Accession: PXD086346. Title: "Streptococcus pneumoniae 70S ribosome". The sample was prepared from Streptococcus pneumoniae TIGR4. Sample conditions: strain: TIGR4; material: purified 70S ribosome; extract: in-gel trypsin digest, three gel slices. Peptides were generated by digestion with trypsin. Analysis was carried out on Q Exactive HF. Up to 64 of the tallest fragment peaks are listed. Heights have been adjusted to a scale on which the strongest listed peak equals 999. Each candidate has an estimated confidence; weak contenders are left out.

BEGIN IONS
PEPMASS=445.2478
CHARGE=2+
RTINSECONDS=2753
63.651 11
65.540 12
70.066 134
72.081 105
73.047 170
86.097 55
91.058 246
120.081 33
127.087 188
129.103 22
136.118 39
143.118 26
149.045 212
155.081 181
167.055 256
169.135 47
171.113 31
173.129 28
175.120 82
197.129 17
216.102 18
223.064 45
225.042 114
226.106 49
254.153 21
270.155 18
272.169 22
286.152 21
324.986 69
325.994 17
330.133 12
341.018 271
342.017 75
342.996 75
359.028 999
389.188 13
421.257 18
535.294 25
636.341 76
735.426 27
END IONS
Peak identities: 175.120 y1, 421.257 y3, 535.294 y4, 636.341 y5, 735.426 y6, 155.081 b2, 254.153 b3, 127.087 a2, 70.066 imm P, 72.081 imm V, 120.081 imm F
Peptide matches:
- GPVTNFVR (99%)
Elemental formula: C40H64N12O11 | Monoisotopic mass: 888.4818 Da | Share of listed intensity explained: 23% | Protein match: Phosphate transport system permease protein PstA (SP_1398, A0A0H2UQJ8) | Protein's organism: Streptococcus pneumoniae | Neutral mass: 888.481 Da | Stretches of unproven order: G1-P2, F6-V7